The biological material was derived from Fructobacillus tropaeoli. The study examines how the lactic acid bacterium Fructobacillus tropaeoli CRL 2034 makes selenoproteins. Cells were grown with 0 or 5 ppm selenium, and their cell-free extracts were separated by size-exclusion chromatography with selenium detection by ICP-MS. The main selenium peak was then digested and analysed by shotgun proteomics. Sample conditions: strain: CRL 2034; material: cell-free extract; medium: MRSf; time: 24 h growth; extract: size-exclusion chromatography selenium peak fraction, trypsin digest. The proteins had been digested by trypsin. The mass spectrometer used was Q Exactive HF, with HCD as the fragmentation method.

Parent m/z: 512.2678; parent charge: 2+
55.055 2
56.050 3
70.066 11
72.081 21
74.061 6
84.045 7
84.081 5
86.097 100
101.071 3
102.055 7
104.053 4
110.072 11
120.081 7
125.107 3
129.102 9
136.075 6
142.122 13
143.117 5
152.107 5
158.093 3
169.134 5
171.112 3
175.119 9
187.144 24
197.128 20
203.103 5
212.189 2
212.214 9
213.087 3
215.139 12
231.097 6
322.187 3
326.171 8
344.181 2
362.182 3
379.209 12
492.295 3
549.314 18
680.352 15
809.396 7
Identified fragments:
  175.12 y1
  322.19 y2
  379.21 y3
  492.30 y4
  549.31 y5
  680.35 y6
  809.40 y7
  215.14 b2
  344.18 b3
  158.09 y1-NH3
  362.18 y3-NH3
  197.13 b2-H2O
  326.17 b3-H2O
  187.14 a2
  143.12 int GL-CO
  171.11 int GL
  203.10 int TE-CO
  213.09 int TE-H2O
  231.10 int TE
  74.06 T immonium
  84.05 E-H2O immonium
  86.10 L/I immonium
  102.06 E immonium
  104.05 M immonium
  120.08 F immonium
Top candidate: LTEMGLGFR (almost certain, 99%)
Modified residues: none; Monoisotopic mass: 1022.5219 Da; Cleavages seen: 7 of 8; Protein: DNA-directed RNA polymerase subunit alpha (rpoA, A0A3F3H3N8); Residues: 303-311; Species: Fructobacillus tropaeoli; Measured neutral mass: 1022.521 Da; Residues the ladder does not order: L1-T2